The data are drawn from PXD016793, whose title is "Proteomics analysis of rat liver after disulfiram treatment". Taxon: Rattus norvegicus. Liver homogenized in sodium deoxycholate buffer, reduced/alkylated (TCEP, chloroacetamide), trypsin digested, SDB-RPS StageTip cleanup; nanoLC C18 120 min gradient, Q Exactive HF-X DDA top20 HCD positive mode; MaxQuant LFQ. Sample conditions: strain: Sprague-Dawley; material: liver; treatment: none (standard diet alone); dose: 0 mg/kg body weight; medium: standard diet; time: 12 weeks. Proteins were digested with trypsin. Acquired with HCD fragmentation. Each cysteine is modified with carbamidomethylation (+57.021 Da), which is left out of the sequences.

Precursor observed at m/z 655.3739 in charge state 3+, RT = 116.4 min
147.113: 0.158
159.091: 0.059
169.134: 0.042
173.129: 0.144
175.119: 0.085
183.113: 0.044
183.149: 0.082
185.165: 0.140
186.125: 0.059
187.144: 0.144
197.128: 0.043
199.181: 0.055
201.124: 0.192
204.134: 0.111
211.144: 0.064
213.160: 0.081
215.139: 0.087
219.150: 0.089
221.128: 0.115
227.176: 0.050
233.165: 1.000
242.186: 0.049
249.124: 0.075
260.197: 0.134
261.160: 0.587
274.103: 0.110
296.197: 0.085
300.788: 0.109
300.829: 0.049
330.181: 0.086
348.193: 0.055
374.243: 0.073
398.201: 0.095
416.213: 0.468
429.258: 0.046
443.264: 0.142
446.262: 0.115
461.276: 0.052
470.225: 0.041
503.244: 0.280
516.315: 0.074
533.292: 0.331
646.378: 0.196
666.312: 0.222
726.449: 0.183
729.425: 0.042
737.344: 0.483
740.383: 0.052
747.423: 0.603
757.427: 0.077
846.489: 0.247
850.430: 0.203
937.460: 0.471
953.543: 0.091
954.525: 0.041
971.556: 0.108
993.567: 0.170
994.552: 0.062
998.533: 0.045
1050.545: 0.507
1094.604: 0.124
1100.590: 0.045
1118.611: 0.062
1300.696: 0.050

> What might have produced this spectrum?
{"IKNVNSTLTFVTLSGELK": "99%"}

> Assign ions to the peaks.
{"y1": 147.11, "b4-H2O++": 219.15, "b2": 242.19, "y2": 260.20, "internal SGE": 274.10, "internal TFV-H2O": 330.18, "internal TFV": 348.19, "y4": 446.26, "y5": 533.29, "y6": 646.38, "y7-H2O": 729.43, "b7-NH3": 740.38, "y7": 747.42, "b7": 757.43, "y8": 846.49, "b9-H2O": 953.54, "b9-NH3": 954.53, "b9": 971.56, "y9": 993.57, "y10": 1094.60, "b10": 1118.61}
Likely also present: FILSIAYSPDGK (2+), giving y2 204.13, b2 261.16, b3 374.24, y4 416.21, b4 461.28, y5 503.24, y6 666.31, y7 737.34, y8 850.43, y9 937.46, y10 1050.55